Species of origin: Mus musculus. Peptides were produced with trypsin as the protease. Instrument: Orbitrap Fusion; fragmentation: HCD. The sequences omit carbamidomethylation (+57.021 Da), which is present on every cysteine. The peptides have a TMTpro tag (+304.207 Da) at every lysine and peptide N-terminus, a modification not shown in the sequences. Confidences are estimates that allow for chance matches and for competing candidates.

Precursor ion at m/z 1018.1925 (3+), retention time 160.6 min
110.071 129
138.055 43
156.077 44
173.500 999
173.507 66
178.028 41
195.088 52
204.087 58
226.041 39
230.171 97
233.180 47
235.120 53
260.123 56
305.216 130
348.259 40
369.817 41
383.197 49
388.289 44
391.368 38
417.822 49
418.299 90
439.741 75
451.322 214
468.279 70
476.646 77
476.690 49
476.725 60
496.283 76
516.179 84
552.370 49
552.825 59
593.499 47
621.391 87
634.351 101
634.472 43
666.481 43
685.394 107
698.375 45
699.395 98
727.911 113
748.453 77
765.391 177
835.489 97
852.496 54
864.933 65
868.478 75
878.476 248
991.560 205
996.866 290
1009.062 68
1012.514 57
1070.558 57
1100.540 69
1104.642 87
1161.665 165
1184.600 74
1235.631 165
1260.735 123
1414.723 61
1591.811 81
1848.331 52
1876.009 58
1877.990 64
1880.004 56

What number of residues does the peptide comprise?
Its length is 23 residues.

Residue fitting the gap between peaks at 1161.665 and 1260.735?
Observed difference: 99.070. Matching residue: valine (V). Residue mass: 99.068.

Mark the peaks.
y1 +K = 451.322 | y3 +SM(ox) = 685.394 | b4 = 634.351 | b5 +M = 765.391 | b6 +L = 878.476 | b7 +L = 991.560 | b8 +I = 1104.642 | b9 +G = 1161.665 | b10 +V = 1260.735 | b11^2+ +H = 699.395 | b12^2+ +G = 727.911 | b18^2+ = 1070.558 | b20^2+ +EV = 1184.600 | y3-CH4SO = 621.391 | y8-CH4SO = 1235.631 | y12-CH4SO = 1591.811 | b15-H2O^2+ = 868.478 | a1 = 348.259 | p-CH4SO^3+ = 996.866 | p-NH3^3+ = 1012.514 | internal-PCEE = 516.179 | imm. H = 110.071 | intact tag = 305.216

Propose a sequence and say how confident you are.
* AGSNMLLIGVHGPTTPCEEVSM(ox)K, 99%

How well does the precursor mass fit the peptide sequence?
The calculated m/z is 1018.1969, so the error is -4.3 ppm.

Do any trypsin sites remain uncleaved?
No site was missed.

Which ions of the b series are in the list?
b4, b5, b6, b7, b8, b9, b10, b11, b12, b18 and b20.